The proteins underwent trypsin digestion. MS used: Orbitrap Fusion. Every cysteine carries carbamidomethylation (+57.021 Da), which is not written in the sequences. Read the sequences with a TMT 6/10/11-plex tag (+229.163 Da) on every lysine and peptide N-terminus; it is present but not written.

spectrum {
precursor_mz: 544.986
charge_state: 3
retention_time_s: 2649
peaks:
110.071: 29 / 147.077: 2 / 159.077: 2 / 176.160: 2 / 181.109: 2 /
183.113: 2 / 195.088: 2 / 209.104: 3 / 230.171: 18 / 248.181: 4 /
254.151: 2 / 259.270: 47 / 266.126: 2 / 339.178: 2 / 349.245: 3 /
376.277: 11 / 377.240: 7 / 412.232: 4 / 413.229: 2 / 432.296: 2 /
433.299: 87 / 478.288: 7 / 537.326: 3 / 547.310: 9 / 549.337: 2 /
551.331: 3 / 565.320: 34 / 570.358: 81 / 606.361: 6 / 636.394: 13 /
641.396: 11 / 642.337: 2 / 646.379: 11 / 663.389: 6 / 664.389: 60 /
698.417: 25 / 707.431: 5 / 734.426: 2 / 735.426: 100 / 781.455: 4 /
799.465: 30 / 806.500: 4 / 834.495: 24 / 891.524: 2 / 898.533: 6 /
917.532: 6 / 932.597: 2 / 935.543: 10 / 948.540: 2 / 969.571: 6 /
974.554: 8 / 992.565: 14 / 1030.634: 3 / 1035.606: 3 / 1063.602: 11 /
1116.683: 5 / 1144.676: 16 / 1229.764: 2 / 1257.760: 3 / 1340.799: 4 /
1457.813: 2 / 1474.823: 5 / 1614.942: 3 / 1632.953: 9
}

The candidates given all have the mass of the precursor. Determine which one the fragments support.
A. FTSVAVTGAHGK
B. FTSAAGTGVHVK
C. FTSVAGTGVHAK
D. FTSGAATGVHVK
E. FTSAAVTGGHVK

The answer is FTSVAVTGAHGK, option A.

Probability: 99%
Annotated peaks: 110.071 = imm(H) | 159.077 = internal TG | 181.109 = internal AH-CO | 195.088 = internal HG | 209.104 = internal AH | 230.171 = whole tag | 266.126 = internal GAH | 349.245 = a1 | 376.277 = y1 | 377.240 = b1 | 433.299 = y2 | 478.288 = b2 | 537.326 = a3 | 547.310 = b3-H2O | 565.320 = b3 | 570.358 = y3 | 636.394 = a4 | 641.396 = y4 | 646.379 = b4-H2O | 664.389 = b4 | 698.417 = y5 | 707.431 = a5 | 735.426 = b5 | 781.455 = y6-H2O | 799.465 = y6 | 806.500 = a6 | 834.495 = b6 | 898.533 = y7 | 917.532 = b7-H2O | 935.543 = b7 | 969.571 = y8 | 974.554 = b8-H2O | 992.565 = b8 | 1035.606 = a9 | 1063.602 = b9 | 1632.953 = p